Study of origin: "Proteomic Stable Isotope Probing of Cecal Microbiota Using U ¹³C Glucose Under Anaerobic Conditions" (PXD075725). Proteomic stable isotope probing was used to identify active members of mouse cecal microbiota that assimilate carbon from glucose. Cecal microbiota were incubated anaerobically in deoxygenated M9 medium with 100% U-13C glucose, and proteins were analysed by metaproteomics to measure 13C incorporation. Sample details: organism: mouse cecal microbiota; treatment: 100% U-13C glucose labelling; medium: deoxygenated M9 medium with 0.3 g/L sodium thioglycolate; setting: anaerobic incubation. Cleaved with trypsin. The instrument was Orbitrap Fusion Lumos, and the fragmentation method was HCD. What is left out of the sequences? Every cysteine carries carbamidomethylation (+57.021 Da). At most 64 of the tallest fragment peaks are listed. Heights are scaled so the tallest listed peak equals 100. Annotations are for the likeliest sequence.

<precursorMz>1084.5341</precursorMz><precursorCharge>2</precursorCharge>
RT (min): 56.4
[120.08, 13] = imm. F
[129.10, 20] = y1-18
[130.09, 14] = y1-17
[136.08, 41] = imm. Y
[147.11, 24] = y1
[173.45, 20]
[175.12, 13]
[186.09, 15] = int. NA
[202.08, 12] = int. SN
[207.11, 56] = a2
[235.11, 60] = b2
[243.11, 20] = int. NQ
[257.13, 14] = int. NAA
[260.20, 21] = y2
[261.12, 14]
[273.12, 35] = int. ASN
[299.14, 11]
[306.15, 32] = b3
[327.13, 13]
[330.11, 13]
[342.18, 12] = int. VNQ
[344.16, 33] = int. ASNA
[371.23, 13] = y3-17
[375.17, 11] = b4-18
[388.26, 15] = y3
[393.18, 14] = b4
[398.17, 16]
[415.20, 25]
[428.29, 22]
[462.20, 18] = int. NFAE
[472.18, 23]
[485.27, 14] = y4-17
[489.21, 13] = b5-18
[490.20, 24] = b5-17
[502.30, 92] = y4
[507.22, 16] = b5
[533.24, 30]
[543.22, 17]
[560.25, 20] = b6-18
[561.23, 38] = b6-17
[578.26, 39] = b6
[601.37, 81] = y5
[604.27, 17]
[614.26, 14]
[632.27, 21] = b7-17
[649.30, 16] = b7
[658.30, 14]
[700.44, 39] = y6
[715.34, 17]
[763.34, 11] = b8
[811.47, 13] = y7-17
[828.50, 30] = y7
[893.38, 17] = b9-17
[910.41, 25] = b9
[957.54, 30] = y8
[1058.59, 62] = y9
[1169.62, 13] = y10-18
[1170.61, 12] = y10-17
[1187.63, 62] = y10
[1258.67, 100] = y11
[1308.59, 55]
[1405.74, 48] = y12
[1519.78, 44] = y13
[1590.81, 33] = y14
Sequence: AYASNAANFAETEQVVNQIK
Match confidence: confident, 99%
Other possibilities: none in contention
PTMs: none
Molecular formula: C94H146N26O33
Theoretical neutral mass: 2167.0546 Da
Matched intensity: 81%
Precursor neutral mass: 2167.054 Da